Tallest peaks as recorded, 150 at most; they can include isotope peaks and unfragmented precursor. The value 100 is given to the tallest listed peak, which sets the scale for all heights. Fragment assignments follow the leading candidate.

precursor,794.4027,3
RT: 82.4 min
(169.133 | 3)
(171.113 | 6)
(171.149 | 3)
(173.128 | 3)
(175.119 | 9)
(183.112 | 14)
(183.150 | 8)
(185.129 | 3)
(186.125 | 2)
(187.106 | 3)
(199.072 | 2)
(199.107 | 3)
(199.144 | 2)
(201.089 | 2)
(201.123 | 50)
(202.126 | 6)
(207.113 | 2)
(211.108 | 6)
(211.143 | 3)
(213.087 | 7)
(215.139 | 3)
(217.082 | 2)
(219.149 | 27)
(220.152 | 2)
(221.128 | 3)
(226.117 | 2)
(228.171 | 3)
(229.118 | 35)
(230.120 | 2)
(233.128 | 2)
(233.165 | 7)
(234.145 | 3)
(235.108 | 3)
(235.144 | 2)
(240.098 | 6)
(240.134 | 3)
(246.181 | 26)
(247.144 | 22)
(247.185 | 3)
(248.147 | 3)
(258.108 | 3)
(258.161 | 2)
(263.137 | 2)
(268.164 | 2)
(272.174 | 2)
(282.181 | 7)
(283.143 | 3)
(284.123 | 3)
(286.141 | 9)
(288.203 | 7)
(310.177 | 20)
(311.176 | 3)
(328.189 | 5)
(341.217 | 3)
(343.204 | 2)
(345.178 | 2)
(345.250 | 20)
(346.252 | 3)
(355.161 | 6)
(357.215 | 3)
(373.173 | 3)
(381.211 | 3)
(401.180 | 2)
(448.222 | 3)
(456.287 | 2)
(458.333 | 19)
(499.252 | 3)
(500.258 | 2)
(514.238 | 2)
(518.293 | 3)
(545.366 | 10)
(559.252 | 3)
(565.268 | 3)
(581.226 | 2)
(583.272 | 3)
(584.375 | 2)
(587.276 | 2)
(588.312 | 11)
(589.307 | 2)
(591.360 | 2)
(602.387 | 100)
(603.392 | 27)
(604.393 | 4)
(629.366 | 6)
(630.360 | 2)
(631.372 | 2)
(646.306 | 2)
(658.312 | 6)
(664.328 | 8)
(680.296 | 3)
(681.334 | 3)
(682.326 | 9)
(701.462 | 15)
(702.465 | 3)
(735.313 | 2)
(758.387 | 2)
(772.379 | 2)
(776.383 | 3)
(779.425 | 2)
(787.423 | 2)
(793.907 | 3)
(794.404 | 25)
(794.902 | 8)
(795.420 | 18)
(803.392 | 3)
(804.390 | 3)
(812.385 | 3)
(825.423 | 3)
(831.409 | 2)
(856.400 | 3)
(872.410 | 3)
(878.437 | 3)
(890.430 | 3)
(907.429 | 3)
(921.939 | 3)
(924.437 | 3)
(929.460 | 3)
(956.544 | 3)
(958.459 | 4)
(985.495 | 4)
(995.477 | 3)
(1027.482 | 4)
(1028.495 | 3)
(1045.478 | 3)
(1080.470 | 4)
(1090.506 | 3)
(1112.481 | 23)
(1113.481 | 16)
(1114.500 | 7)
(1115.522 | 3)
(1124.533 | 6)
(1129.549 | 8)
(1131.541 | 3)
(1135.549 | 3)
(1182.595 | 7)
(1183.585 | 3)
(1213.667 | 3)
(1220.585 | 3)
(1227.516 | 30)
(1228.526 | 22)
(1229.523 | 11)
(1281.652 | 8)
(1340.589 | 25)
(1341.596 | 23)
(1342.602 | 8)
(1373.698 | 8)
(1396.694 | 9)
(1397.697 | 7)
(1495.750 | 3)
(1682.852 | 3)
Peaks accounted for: 171.113 int(VA), 171.149 int(VV-CO), 173.128 y3++, 187.106 int(SV), 199.144 int(VV), 201.123 a2+, 202.126 a2+ 13C, 211.108 b2-H2O+, 228.171 y2-H2O+, 229.118 b2+, 230.120 b2+ 13C, 246.181 y2+, 247.185 y2+ 13C, 286.141 int(VAD), 310.177 b3-H2O+, 328.189 b3+, 345.250 y3+, 346.252 y3+ 13C, 357.215 int(VGSL), 373.173 int(VADS), 381.211 b4-H2O+, 401.180 int(WVD), 458.333 y4+, 545.366 y5+, 583.272 b6-H2O+, 584.375 y6-H2O+, 602.387 y6+, 603.392 y6+ 13C, 604.393 y6+ 13C2, 701.462 y7+, 702.465 y7+ 13C, 794.404 precursor+++, 985.495 b9+, 1182.595 y11+, 1396.694 y13+, 1397.697 y13+ 13C, 1495.750 y14+
Proposed peptide: EVVADSVWVDVKDSC[Trioxidation]VGSLVVK
Est. probability: 80%
Also possible: nothing close

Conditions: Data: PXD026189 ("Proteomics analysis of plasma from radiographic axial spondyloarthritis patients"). The sample was obtained from Homo sapiens. Experimental condition: material: depleted plasma; treatment: adalimumab; clinical group: axial spondyloarthritis, responder. Digestion enzyme: trypsin. The instrument was Q Exactive HF.